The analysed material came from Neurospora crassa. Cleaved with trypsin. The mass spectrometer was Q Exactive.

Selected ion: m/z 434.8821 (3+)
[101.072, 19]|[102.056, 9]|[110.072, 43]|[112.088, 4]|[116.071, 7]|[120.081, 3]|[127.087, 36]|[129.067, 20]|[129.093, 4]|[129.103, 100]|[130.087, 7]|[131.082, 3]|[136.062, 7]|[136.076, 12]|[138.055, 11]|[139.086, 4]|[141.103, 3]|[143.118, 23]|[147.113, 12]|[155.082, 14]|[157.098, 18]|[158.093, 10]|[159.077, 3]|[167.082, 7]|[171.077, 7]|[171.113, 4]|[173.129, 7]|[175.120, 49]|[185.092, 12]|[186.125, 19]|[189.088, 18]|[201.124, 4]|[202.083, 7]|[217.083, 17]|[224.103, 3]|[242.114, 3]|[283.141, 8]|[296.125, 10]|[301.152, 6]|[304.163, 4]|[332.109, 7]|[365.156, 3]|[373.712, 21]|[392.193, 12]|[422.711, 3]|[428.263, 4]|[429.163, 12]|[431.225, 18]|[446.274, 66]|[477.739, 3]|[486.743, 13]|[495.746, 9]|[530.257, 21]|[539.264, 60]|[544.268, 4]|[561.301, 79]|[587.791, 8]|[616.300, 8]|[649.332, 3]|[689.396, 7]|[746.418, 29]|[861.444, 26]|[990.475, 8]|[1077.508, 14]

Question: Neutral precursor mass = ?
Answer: 1301.624 Da, which is the difference m/z − 1.00728 multiplied by 3.

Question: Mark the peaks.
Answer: {"175.120": "y1", "446.274": "y4", "561.301": "y5", "689.396": "y6", "746.418": "y7", "373.712": "y7++", "861.444": "y8", "431.225": "y8++", "495.746": "y9++", "539.264": "y10++", "587.791": "y11++", "392.193": "y11+++", "616.300": "y12++", "129.067": "b2", "158.093": "y1-NH3", "186.125": "y3-H2O++", "428.263": "y4-H2O", "422.711": "y8-NH3++", "486.743": "y9-H2O++", "530.257": "y10-H2O++", "101.072": "a2", "127.087": "internal-GP-CO", "131.082": "internal-GT-CO", "155.082": "internal-GP", "157.098": "internal-PS-CO", "159.077": "internal-GT", "167.082": "internal-PS-H2O", "185.092": "internal-PS", "189.088": "internal-SE-CO", "217.083": "internal-SE", "224.103": "internal-GPS-H2O", "242.114": "internal-GPS", "301.152": "internal-DGK", "332.109": "internal-SED", "429.163": "internal-PSED", "102.056": "immonium E", "112.088": "immonium R-NH3"}

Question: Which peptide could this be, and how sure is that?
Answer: AGPSEDGKDGTIR, 99%